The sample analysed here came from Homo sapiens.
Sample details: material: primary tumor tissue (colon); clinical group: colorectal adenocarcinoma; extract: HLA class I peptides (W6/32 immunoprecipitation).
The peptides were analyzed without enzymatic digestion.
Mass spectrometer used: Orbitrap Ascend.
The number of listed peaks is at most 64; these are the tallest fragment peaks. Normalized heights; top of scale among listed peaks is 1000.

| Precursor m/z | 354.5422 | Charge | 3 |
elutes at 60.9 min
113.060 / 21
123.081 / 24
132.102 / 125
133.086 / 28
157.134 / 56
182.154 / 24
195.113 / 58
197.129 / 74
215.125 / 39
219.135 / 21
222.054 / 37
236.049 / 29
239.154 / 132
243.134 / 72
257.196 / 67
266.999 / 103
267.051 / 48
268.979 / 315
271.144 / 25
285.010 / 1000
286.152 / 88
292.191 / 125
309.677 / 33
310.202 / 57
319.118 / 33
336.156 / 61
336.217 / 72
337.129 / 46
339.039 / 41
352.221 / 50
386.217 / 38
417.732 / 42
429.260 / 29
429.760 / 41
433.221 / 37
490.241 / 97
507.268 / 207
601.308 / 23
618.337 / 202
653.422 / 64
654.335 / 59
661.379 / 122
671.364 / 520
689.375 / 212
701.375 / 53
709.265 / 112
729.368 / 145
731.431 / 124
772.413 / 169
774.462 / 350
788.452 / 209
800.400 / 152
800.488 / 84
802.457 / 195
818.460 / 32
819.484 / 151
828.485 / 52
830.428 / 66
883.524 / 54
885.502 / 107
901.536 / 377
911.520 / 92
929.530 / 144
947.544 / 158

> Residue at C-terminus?
L/I = leucine or isoleucine.

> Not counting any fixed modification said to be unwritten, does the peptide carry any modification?
No, none.

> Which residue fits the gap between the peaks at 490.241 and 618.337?
The step is 128.096; lysine (K) has residue mass 128.095 and matches it.

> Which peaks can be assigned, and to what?
y1 at 132.102, b2 at 286.152, b3 at 433.221, b4 at 490.241, b5 at 618.337, b6 at 689.375, b7 at 802.457, y2-NH3 at 243.134, b5-NH3 at 601.308, b6-H2O at 671.364, a6 at 661.379, a7 at 774.462

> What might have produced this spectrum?
REFGKALQL - secure, 99%

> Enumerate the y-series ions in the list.
y1.